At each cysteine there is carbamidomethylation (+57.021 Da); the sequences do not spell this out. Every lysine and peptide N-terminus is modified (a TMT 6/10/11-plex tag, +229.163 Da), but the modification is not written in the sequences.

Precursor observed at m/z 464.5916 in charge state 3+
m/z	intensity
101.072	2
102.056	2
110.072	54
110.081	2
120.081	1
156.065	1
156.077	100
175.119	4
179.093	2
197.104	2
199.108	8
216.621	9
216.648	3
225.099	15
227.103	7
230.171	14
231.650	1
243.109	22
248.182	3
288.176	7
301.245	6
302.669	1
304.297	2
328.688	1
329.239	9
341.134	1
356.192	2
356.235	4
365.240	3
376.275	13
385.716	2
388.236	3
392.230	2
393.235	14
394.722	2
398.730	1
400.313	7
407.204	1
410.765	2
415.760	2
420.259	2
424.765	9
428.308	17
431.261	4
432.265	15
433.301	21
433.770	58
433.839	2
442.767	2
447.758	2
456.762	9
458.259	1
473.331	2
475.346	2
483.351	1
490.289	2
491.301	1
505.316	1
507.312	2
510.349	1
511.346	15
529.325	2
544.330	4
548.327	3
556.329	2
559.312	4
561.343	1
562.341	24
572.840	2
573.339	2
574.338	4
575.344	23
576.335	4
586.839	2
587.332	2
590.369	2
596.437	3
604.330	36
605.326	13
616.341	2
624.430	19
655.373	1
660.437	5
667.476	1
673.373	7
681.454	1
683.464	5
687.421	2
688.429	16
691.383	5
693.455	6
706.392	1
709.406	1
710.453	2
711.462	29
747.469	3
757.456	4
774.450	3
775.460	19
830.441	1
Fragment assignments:
  376.275 y_1 +K
  433.301 y_2 +G
  562.341 y_3 +E
  691.383 y_4 +E
  394.722 y_5 2+ +P
  393.235 b_1 +Y
  490.289 b_2 +P
  604.330 b_3 +N
  544.330 y_3-H2O
  673.373 y_4-H2O
  385.716 y_5-H2O 2+
  365.240 a_1
  576.335 a_3
  102.056 immonium E
  230.171 intact tag
Interpretation: YPNPEEGK
Confidence: 0.99
Next best: -
Mods: only the fixed ones | Formula: C57[13C]8H100N12[15N]2O19 | Monoisotopic mass: 1390.7498 Da | Mass error: +2.3 ppm | Explained intensity: 20% | Bonds covered: 7 of 7 | From protein: Phosphoglucomutase 2 (Pgm2, F7FLB2) | Residues: 324-331 | Precursor neutral mass: 1390.753 Da

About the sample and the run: Sample: Rattus norvegicus. The sample: material: adenohypophysis; multiplexed conditions: negative control and GnRH (gonadorelin) treated. enzyme=trypsin. The peptide ions were fragmented by HCD; the mass spectrometer was Q Exactive HF.